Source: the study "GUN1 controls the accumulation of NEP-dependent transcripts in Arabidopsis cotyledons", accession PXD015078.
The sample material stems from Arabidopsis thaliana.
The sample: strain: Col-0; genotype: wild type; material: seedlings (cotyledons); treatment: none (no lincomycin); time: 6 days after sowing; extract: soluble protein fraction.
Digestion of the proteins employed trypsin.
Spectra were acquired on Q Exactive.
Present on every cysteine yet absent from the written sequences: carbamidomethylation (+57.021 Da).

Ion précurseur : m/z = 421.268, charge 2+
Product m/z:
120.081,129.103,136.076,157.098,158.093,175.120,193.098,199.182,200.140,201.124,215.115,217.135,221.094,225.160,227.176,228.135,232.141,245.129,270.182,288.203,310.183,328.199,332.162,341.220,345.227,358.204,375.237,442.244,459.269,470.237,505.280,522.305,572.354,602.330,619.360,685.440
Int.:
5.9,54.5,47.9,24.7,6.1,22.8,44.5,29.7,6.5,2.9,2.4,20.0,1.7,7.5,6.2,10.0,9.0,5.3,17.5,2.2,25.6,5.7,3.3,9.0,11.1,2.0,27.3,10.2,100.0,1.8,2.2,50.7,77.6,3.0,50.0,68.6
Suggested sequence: GVLINIGR (high, 99%)
Modified residues: none
Molecular formula: C37H68N12O10
Calculated mass: 840.5181 Da
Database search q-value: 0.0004
Precursor neutral mass: 840.521 Da
Stretches of unproven order: G1-V2
Labelled peaks:
175.120,y1 +R
232.141,y2 +G
345.227,y3 +I
459.269,y4 +N
572.354,y5 +I
685.440,y6 +L
157.098,b2 +GV
270.182,b3 +L
158.093,y1-NH3
215.115,y2-NH3
328.199,y3-NH3
442.244,y4-NH3
129.103,a2
199.182,int LI-CO
200.140,int IN-CO
227.176,int LI
228.135,int IN
341.220,int LIN